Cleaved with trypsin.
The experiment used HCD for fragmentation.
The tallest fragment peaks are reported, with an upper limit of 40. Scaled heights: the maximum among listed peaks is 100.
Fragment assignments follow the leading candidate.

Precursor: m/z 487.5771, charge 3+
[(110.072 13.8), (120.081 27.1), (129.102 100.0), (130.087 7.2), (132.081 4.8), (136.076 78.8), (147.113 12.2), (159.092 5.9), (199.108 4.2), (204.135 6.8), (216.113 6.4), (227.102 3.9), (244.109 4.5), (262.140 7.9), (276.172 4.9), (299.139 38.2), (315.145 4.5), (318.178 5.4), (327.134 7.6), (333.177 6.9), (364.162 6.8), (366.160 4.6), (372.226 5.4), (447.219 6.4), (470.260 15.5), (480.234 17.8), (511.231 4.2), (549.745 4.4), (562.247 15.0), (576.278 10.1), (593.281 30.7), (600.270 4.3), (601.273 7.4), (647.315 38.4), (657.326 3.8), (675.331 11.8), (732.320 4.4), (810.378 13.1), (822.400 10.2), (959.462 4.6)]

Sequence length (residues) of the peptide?
Peptide length = 12 residues.

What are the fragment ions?
110.072 [imm H]; 120.081 [imm F]; 129.102 [y1-H2O]; 130.087 [y1-NH3]; 147.113 [y1]; 204.135 [y2]; 276.172 [b2]; 318.178 [y3]; 364.162 [int PEH]; 447.219 [y4]; 480.234 [y8^2+]; 511.231 [int PEHF]; 562.247 [y5]; 593.281 [y10^2+]; 657.326 [y11^2+]; 675.331 [y6]; 822.400 [y7]; 959.462 [y8]

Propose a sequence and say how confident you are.
FKPEHFLN[Deamidated]ENGK
Estimated probability: 0.98

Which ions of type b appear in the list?
b2.

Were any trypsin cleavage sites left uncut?
None were missed.

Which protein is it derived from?
Cytochrome P450 2E1 (CYP2E1, P05181), residues 409 to 420.

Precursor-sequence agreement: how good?
The computed m/z is 487.5771; the error is therefore -0.1 ppm.